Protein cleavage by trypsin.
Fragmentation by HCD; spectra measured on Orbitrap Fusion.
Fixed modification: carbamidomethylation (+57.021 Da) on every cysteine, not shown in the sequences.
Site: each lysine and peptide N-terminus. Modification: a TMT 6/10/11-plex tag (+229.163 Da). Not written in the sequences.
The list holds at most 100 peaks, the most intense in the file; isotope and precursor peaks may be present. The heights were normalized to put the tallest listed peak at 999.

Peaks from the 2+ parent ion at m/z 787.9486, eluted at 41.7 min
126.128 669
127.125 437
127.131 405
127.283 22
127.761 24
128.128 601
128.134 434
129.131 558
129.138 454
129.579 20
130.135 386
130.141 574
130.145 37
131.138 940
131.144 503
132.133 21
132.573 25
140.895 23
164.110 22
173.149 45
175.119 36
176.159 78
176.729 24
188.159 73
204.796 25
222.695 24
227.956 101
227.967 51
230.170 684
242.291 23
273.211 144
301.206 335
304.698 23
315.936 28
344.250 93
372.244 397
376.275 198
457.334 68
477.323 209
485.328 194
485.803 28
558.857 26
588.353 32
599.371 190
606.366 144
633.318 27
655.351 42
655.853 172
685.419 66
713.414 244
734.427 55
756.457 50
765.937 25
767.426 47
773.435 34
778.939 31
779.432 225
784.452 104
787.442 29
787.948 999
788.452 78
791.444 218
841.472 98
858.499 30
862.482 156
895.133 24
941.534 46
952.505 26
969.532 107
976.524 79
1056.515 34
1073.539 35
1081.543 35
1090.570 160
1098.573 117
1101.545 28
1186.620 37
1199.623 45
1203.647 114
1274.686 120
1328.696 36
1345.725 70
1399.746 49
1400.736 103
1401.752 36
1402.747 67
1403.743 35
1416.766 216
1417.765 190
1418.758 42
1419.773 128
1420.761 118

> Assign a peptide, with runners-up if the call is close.
AALNNAGQETK
Chance of being right: 99%
Close rivals: none

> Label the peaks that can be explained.
787.948: prec²⁺
131.138: tag reporter
230.170: tag ion
126.128: tag reporter
128.128: tag reporter
130.141: tag reporter
129.131: tag reporter
131.144: tag reporter
129.138: tag reporter
127.125: tag reporter
128.134: tag reporter
127.131: tag reporter
372.244: b2
130.135: tag reporter
301.206: b1
713.414: b5
779.432: prec-NH3²⁺
791.444: y5
477.323: y2
376.275: y1
485.328: b3
599.371: b4
1090.570: y8
862.482: y6
273.211: a1
606.366: y3
1274.686: y10
1098.573: b9
1203.647: y9
969.532: b8
784.452: b6
841.472: b7
344.250: a2
976.524: y7
788.452: prec²⁺ 13C
457.334: a3
685.419: a5
734.427: y4
756.457: a6
767.426: b6-NH3
941.534: a8
1199.623: b10
130.145: tag reporter
1186.620: y9-NH3
1081.543: b9-NH3
1073.539: y8-NH3
773.435: y5-H2O
588.353: y3-H2O
778.939: prec-H2O²⁺
952.505: b8-NH3

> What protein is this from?
Probable methylcrotonoyl-CoA carboxylase beta chain, mitochondrial (Mccc2, Q9V9A7), residues 562 to 572.

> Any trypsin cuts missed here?
None.

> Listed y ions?
y1, y2, y3, y4, y5, y6, y7, y8, y9 and y10.

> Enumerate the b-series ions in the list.
b1, b2, b3, b4, b5, b6, b7, b8, b9 and b10.